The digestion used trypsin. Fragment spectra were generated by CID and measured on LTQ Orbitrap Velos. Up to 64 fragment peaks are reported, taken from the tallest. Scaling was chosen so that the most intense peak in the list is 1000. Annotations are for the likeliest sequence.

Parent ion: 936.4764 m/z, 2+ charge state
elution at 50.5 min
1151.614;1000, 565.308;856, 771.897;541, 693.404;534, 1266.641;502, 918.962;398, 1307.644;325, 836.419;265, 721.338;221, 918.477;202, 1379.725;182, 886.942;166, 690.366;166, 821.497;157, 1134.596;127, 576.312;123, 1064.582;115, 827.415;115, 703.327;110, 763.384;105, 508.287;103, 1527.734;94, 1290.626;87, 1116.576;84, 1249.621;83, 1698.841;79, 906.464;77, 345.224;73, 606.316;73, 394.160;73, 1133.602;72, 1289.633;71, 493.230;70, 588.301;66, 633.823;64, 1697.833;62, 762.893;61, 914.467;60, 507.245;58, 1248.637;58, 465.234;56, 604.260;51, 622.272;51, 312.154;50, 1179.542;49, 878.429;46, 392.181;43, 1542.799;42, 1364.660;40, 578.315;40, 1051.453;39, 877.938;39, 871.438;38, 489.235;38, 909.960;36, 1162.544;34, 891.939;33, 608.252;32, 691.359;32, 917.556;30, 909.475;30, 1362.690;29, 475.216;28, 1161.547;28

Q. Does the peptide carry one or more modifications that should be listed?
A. No modification to report.

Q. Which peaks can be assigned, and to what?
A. b3-18 = 312.15; y3 = 345.22; int YLD = 392.18; int TEY = 394.16; a4 = 465.23; b4-18 = 475.22; b4 = 493.23; int TEYL = 507.25; y4 = 508.29; y5 = 565.31; y10^2 = 576.31; a5 = 578.32; b5-18 = 588.30; b5 = 606.32; y11^2 = 633.82; y12^2 = 690.37; y6 = 693.40; b6-18 = 703.33; b6 = 721.34; y13-18^2 = 762.89; y13-17^2 = 763.38; y13^2 = 771.90; y7 = 821.50; y14-18^2 = 827.42; y14^2 = 836.42; y15-18^2 = 877.94; y15-17^2 = 878.43; y15^2 = 886.94; b9 = 1051.45; y9 = 1064.58; y10-18 = 1133.60; y10-17 = 1134.60; y10 = 1151.61; b10-18 = 1161.55; b10-18 13C = 1162.54; b10 = 1179.54; y11-18 = 1248.64; y11-17 = 1249.62; y11 = 1266.64; b11-18 = 1289.63; b11-17 = 1290.63; b11 = 1307.64; y12-17 = 1362.69; b12 = 1364.66; y12 = 1379.73; b13 = 1527.73; y13 = 1542.80; b15 = 1697.83; b15 13C = 1698.84

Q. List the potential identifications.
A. VTEYLDSENKKGYGLR (99%)